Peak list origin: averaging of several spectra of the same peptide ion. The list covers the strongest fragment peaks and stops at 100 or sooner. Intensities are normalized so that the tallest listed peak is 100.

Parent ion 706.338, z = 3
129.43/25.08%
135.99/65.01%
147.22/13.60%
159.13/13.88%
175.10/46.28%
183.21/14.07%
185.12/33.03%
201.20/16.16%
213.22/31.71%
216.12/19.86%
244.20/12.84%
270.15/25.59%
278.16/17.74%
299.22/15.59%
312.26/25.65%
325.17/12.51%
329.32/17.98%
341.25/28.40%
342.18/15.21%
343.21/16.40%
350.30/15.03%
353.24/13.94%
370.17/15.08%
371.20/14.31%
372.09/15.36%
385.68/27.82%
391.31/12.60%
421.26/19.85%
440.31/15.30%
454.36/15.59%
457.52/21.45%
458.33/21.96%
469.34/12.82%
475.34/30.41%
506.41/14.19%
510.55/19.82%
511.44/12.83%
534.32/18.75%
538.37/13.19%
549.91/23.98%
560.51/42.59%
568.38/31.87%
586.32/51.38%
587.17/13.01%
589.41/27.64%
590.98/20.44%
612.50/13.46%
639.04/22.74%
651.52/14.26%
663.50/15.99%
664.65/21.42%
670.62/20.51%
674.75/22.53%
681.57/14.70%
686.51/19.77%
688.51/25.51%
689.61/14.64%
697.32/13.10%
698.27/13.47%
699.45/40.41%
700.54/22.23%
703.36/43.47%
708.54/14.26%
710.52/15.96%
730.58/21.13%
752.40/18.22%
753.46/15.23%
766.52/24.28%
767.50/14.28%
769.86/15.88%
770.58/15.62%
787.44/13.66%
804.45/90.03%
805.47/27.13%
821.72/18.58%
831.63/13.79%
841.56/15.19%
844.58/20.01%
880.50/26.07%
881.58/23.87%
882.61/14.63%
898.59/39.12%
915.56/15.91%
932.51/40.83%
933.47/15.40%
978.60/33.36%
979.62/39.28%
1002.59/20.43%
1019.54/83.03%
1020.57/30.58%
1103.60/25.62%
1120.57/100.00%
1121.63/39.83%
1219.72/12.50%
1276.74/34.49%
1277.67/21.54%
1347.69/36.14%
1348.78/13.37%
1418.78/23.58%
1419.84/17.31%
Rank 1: PDGTSQIAAGVTSQTNNYHR
Probability: 99%
Not ruled out: none close
PTMs: none
Formula: C87H137N29O33
Backbone bonds with an ion: 16 of 19
Stretches of unproven order: P1-D2, T4-Q6
Peaks accounted for: y1 = 175.10 | y2 = 312.26 | y3 = 475.34 | y4 = 589.41 | y5 = 703.36 | y6 = 804.45 | y7 = 932.51 | y8 = 1019.54 | y9 = 1120.57 | y10 = 1219.72 | y11 = 1276.74 | y11^2 = 639.04 | y12 = 1347.69 | y13 = 1418.78 | y14^2 = 766.52 | b2 = 213.22 | b3 = 270.15 | b6 = 586.32 | b7 = 699.45 | b8 = 770.58 | b9 = 841.56 | b10 = 898.59 | b12^2 = 549.91 | y6-NH3 = 787.44 | y9-NH3 = 1103.60 | b4-H2O = 353.24 | b6-H2O = 568.38 | b8-H2O = 752.40 | b10-H2O = 880.50 | a2 = 185.12 | b5 or y3-NH3 = 458.33 | imm Y = 135.99 | b6 isotope = 587.17 | b7 isotope = 700.54 | y6 isotope = 805.47 | y7 isotope = 933.47 | y8 isotope = 1020.57 | y9 isotope = 1121.63 | y11 isotope = 1277.67 | y12 isotope = 1348.78 | y13 isotope = 1419.84

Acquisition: The biological material was derived from Zea mays. Fragment ions were generated by HCD. MS2 resolution: low (0.5 m/z tolerance).